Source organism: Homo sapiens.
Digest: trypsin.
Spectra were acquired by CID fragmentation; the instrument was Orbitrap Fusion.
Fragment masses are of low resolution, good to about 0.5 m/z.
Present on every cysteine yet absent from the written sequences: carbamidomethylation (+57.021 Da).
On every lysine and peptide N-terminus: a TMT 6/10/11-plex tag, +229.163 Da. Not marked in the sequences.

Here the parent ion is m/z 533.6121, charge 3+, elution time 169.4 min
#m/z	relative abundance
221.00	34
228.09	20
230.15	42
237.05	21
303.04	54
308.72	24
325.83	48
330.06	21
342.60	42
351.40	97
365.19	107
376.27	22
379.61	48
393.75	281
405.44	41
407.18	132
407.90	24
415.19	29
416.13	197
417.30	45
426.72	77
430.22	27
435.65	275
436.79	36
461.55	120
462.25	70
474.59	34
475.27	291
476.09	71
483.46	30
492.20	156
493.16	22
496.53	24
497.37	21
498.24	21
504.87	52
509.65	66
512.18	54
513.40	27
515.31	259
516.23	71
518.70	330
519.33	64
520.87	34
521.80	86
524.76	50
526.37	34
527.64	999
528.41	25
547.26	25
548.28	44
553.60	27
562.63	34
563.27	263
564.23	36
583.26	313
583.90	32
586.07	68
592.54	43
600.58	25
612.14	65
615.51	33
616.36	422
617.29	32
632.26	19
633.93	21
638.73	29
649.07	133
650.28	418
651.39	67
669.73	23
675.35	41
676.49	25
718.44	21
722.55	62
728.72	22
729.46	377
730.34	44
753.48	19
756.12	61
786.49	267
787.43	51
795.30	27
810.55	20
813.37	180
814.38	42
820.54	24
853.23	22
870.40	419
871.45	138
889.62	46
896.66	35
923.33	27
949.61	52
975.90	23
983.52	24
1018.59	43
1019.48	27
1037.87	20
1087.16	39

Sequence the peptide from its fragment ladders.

A precursor at m/z 533.6121 with charge 3+ means a neutral mass of 1597.814 Da.

From the C-terminus, the y series, with water plus one proton (19.018) as its origin:
y2 303.04: +284.02 = possibly F + H, or H + M(+15.99), or Q + R (order not shown)
y3 416.13: +113.09 = L/I
y4 563.27: +147.14 = F
y5 650.28: +87.01 = S
y6 813.37: +163.09 = Y
y7 870.40: +57.03 = G
y8 983.52: +113.12 = L/I
From the final y ion to the whole peptide (MH+): 615.30 = a gap that this step does not resolve

b series (read from the N-terminus; start 1.007, a proton):
b2 430.22: +429.21 = possibly A + E, or L/I + S, or T + V, after taking off the terminal +229.16 (order not shown)
b3 616.36: +186.14 = W
b4 729.46: +113.10 = L/I
b5 786.49: +57.03 = G
b6 949.61: +163.12 = Y

Result: [429.21 Da]WLGYSFL[284.02 Da], incomplete where a mass is shown. L is written for L/I.

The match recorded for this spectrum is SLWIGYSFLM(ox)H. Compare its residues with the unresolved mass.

429.21: (tmt)-SL, 429.279 by calculation
284.02: M(ox)H, 284.094 by calculation
Peptide mass: 1597.817 Da (calculated).

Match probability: 99%
Marked peaks:
- y(2), 303.04
- b(4)(2+), 365.19
- b(5)(2+), 393.75
- y(6)(2+), 407.18
- y(3), 416.13
- y(3) iso1, 417.30
- b(2), 430.22
- y(7)(2+), 435.65
- b(6)(2+), 475.27
- y(8)(2+), 492.20
- b(7)(2+), 518.70
- precursor-H2O(3+), 527.64
- y(4), 563.27
- y(4) iso1, 564.23
- b(8)-H2O(2+), 583.26
- b(3), 616.36
- b(3) iso1, 617.29
- b(9)(2+), 649.07
- y(5), 650.28
- y(5) iso1, 651.39
- b(4), 729.46
- b(4) iso1, 730.34
- b(5), 786.49
- b(5) iso1, 787.43
- y(6), 813.37
- y(6) iso1, 814.38
- y(7), 870.40
- y(7) iso1, 871.45
- b(6), 949.61
- y(8), 983.52